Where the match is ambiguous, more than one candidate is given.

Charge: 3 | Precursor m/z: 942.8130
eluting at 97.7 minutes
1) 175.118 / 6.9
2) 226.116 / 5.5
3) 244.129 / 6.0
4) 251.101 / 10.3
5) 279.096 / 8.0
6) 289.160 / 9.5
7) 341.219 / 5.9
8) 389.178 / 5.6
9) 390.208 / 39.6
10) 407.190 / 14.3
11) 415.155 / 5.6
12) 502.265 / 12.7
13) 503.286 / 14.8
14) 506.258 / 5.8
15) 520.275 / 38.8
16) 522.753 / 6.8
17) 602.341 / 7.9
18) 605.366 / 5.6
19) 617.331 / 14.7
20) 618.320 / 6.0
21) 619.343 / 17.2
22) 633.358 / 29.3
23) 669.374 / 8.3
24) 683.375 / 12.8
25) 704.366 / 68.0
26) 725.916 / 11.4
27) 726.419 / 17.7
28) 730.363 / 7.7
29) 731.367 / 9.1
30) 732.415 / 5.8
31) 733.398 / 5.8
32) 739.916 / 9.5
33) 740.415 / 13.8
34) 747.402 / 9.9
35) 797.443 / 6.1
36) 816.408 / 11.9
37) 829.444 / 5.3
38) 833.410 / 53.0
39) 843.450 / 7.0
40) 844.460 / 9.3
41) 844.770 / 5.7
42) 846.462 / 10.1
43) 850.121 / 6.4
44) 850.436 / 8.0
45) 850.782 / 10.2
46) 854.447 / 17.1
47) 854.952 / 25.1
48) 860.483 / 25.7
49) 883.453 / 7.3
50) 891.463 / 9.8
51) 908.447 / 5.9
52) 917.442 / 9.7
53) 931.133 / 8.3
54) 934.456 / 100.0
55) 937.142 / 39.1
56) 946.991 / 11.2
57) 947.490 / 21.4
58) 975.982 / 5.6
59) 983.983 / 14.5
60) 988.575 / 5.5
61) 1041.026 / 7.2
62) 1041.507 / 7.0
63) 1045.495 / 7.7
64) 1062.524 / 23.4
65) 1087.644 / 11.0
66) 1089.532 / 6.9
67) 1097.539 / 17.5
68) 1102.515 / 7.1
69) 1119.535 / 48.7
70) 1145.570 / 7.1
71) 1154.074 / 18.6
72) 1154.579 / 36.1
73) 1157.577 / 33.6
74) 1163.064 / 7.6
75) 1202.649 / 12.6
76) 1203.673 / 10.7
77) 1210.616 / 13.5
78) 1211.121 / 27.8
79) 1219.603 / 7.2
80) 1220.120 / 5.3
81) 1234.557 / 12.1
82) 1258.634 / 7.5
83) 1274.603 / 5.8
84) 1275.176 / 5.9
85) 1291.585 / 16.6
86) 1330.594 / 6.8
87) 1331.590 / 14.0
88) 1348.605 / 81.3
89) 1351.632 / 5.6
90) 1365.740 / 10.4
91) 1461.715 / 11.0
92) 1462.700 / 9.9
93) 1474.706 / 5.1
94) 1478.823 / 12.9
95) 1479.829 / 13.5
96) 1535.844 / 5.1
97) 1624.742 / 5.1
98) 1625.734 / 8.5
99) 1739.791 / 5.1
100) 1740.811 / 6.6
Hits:
#1 YDKLLNLKVDYIGGDGQTESNITNR: secure, 99%
Modifications: none
Chemical formula: C122H196N34O43
Calculated monoisotopic mass: 2825.4196 Da
Cleavages seen: 23 of 24
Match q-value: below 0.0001
Protein match: Sugar-binding protein (WMQ36_28055, A0ABV1DFM2)
Precursor neutral mass: 2825.417 Da
What each peak is: y1 (175.12), int(DK) (244.13), a2 (251.10), b2 (279.10), y2 (289.16), int(LLN) (341.22), b3-H2O (389.18), y3 (390.21), b3 (407.19), b4-H2O (502.27), y4 (503.29), int(KVDY) (506.26), b4 (520.28), y9-H2O 2+ (522.75), a5 (605.37), y5 (617.33), b5 (633.36), b11 2+ (683.38), y6 (704.37), b6-NH3 (730.36), b12 2+ (739.92), b12 2+ 13C (740.42), b6 (747.40), y7 (833.41), b7-NH3 (843.45), b15 2+ (854.45), b15 2+ 13C (854.95), b7 (860.48), y8-NH3 (917.44), y8 (934.46), prec-NH3 3+ (937.14), b17 2+ (946.99), b17 2+ 13C (947.49), y18 2+ (983.98), b8 (988.58), y9-NH3 (1045.50), y9 (1062.52), b9 (1087.64), y20 2+ (1097.54), y10-NH3 (1102.52), y10 (1119.54), y21-NH3 2+ (1145.57), y21 2+ (1154.07), y21 2+ 13C (1154.58), y22 2+ (1210.62), y22 2+ 13C (1211.12), y11 (1234.56), y12 (1291.59), y13-H2O (1330.59), y13-NH3 (1331.59), y13 (1348.61), b11 (1365.74), b12 (1478.82), b12 13C (1479.83), b13 (1535.84), y15 (1624.74), y15 13C (1625.73), y16 (1739.79)

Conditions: Sample details: material: cell lysate; treatment: vehicle (DMSO); time: 4 h. Proteins were digested with trypsin. Spectrometer: Orbitrap Fusion.